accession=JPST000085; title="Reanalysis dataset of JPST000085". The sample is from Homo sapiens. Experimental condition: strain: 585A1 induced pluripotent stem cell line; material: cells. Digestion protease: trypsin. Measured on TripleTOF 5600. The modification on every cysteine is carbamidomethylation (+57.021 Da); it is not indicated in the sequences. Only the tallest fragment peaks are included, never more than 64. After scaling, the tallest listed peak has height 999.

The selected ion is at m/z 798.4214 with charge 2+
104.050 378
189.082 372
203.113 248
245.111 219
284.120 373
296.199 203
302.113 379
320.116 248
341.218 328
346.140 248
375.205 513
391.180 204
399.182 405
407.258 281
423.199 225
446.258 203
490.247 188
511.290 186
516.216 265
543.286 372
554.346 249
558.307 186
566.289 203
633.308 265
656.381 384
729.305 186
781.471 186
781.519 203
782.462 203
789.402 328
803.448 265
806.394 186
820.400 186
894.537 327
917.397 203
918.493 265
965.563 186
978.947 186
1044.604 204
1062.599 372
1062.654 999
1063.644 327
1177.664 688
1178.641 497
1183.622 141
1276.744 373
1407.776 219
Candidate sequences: {"STMVDPAINLFFLK": "very high, 99%"}
Modified residues: none
Elemental formula: C75H118N16O20S
Theoretical neutral mass: 1594.8429 Da
Mass error: -9.2 ppm
Matched intensity: 40%
Bonds covered: 8 of 13
Protein match: Pre-mRNA-splicing regulator WTAP (WTAP, Q15007)
Species: Homo sapiens
Order taken from the database: S1-T2, N9-F11, F12-K14
Annotation:
104.05	immonium M
302.11	b3-H2O
341.22	int(INL)
375.21	int(NLF)
407.26	y3
516.22	b5-H2O
656.38	int(PAINLF)
781.47	y6
894.54	y7
965.56	y8
1062.65	y9
1177.66	y10
1276.74	y11
1407.78	y12